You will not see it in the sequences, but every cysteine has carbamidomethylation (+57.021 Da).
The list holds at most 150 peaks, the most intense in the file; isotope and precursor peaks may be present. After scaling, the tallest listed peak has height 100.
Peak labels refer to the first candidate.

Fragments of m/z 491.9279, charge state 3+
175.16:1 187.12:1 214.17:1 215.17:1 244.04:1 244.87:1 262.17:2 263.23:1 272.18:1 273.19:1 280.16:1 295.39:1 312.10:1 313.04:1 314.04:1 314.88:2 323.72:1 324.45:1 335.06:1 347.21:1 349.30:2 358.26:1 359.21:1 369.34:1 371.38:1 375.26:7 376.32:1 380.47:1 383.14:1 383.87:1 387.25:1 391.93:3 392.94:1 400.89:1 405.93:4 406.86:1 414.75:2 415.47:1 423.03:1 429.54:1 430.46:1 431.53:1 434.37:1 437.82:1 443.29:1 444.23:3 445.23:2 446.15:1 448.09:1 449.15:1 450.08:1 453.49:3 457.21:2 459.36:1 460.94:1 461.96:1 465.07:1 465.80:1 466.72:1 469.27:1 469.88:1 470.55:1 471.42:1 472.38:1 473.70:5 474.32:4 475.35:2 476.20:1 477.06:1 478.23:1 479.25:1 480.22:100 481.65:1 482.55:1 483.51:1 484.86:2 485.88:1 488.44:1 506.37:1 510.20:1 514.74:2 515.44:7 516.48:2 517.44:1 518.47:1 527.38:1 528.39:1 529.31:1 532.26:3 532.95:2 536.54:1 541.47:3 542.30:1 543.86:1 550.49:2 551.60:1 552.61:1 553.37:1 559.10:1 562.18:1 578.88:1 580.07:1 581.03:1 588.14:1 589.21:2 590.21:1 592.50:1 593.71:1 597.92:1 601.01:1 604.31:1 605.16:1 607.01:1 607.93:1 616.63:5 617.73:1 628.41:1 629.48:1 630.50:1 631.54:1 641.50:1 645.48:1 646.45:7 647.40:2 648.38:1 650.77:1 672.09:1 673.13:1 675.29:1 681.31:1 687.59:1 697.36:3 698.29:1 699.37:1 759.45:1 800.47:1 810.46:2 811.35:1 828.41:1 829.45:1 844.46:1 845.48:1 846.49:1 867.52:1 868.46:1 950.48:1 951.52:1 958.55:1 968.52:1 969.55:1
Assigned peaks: 375.26: y(3); 376.32: y(3) iso1; 405.93: b(7)-H2O++; 541.47: b(10)-H2O++; 589.21: y(5); 590.21: y(5) iso1; 646.45: y(6); 647.40: y(6) iso1; 697.36: b(6)-H2O; 698.29: b(6)-H2O iso1
Likeliest peptide: EGGREWLGTILSR, high, 90%
Chemical formula: C64H104N20O20
Monoisotopic mass: 1472.7736 Da
Bond coverage: 3 of 12
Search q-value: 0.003
Protein: acetyl-CoA carboxytransferase (CHLRE_12g519100v5, A8J646)
Position in protein: 47-59
Taxon: Chlamydomonas reinhardtii
Residues the ladder does not order: E1-L7, T9-I10, L11-R13

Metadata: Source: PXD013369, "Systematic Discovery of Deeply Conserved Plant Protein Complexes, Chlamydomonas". Biological source: Chlamydomonas reinhardtii. The sample: run type: fraction series; strain: UTEX 2337 (cell wall-less); material: whole cells; extract: nuclear extract (CelLytic PN kit); method: size exclusion fractionation (BioSep-SEC-s4000), Orbitrap Fusion; fraction: 34. Peptides were produced with trypsin as the protease. Fragment masses are of low resolution, good to about 0.5 m/z.